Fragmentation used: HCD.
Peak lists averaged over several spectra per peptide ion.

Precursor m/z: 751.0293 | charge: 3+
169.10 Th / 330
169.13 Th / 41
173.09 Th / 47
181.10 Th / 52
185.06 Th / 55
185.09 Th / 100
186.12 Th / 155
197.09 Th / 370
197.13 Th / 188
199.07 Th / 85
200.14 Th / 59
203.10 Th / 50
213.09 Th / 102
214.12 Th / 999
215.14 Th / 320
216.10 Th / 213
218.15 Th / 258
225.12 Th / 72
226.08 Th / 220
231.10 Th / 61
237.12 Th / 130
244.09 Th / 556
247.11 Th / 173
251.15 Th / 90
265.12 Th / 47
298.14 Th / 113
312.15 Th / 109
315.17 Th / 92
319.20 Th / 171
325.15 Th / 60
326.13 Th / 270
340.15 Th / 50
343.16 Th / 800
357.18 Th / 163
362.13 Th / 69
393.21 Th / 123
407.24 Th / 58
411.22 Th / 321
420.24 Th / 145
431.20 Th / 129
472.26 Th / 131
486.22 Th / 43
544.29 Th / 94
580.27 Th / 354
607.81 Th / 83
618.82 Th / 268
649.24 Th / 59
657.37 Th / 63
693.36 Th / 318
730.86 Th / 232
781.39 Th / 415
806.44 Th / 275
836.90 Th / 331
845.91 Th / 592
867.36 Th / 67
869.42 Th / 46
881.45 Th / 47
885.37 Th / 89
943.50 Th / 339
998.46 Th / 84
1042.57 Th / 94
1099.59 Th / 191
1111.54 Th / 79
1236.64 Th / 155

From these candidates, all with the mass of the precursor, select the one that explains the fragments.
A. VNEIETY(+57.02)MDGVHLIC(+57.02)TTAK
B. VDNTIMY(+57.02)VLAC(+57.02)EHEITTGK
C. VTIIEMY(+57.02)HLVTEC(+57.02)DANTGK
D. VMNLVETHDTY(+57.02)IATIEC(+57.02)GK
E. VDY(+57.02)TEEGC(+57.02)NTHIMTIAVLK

Answer: A
Matched b and y ions: 13 for A, 1 for B, 0 for C, 2 for D and 0 for E.

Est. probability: 99%
Peak annotations: {"b2": 214.12, "b3": 343.16, "int. NE": 244.09, "b2-17": 197.09, "y5": 580.27, "y8": 943.50, "y6": 693.36, "y7": 806.44, "b3-17": 326.13, "y2": 218.15, "int. NE-18": 226.08, "int. NE-28": 216.10, "y10": 1099.59, "y3": 319.20, "int. NEI": 357.18, "a2": 186.12, "y4": 420.24, "y8^2+": 472.26, "int. ET-18": 213.09, "int. TT-18": 185.09, "y9": 1042.57, "a3": 315.17, "int. HL": 251.15, "y11^2+": 607.81, "int. ET": 231.10, "b3-18": 325.15, "y2-18": 200.14, "int. GVHL": 407.24, "int. TT": 203.10, "int. TA": 173.09, "int. NEIE": 486.22}